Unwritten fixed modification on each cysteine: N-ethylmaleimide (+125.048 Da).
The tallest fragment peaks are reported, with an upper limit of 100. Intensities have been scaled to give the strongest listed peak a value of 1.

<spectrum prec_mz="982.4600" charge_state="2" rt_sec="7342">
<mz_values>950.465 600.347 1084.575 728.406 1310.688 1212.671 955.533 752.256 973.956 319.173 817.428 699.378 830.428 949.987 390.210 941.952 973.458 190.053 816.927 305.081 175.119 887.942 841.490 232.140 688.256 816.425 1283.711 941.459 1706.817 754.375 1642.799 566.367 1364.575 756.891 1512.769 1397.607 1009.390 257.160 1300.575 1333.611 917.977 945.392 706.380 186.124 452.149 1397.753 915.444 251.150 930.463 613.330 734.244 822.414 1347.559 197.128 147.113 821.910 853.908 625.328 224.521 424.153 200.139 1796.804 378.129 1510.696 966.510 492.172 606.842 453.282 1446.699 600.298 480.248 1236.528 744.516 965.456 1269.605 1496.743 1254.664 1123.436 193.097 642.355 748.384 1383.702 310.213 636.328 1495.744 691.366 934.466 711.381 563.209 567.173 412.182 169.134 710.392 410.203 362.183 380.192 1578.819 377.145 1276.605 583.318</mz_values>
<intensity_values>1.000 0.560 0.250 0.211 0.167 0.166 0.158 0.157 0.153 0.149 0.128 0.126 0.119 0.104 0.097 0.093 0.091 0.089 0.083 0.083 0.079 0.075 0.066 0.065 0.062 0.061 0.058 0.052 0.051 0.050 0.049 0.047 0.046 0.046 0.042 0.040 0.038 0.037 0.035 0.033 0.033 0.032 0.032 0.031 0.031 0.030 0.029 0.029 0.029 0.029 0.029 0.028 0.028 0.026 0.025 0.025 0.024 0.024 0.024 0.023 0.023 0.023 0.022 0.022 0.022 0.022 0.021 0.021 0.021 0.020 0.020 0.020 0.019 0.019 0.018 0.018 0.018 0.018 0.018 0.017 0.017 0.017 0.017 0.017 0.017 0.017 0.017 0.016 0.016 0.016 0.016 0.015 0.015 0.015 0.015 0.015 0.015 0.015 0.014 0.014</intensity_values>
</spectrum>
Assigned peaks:
175.119 → y1
190.053 → b1
200.139 → internal AK
232.140 → y2
305.081 → b2
319.173 → y3
377.145 → internal FDN
378.129 → internal DFD
390.210 → y4
424.153 → a3
452.149 → b3
492.172 → internal DFDN
567.173 → b4
583.318 → y6-NH3
600.347 → y6
606.842 → y11^2+
642.355 → y12^2+
688.256 → b6-CH4SO
699.378 → y13^2+
710.392 → y7-H2O
711.381 → y7-NH3
728.406 → y7
734.244 → b6-H2O
748.384 → y14-NH3^2+
752.256 → b6
756.891 → y14^2+
821.910 → y15-NH3^2+
822.414 → y15-NH3^2+ 13C
830.428 → y15^2+
841.490 → y8
887.942 → y16^2+
945.392 → b8-CH4SO
950.465 → prec-CH4SO^2+
955.533 → y9
973.458 → prec-H2O^2+
973.956 → prec-NH3^2+
1009.390 → b8
1084.575 → y10
1123.436 → b9
1212.671 → y11
1236.528 → b10
1283.711 → y12
1300.575 → b11-CH4SO
1347.559 → b11-NH3
1364.575 → b11
1397.753 → y13
1495.744 → y14-NH3
1496.743 → y14-NH3 13C
1512.769 → y14
Ranked matches:
1) [+42.0106]-M[+15.9949]DFDNAKENIQPLASGR: 99%
Modifications: acetylation on the N-terminus and oxidation on M1
Molecular formula: C82H130N24O30S
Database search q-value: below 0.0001
Protein match: LD23835p (BubR1, Q7KN56)
Organism: Drosophila melanogaster

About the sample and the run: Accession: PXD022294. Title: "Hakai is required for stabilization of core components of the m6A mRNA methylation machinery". The material is from Drosophila melanogaster. Recorded for this sample: strain: S2R+; material: cells; genotype: control knockdown (lacZ dsRNA). Protease for the digest: trypsin. The spectra come from Q Exactive Plus, and fragmentation was by HCD.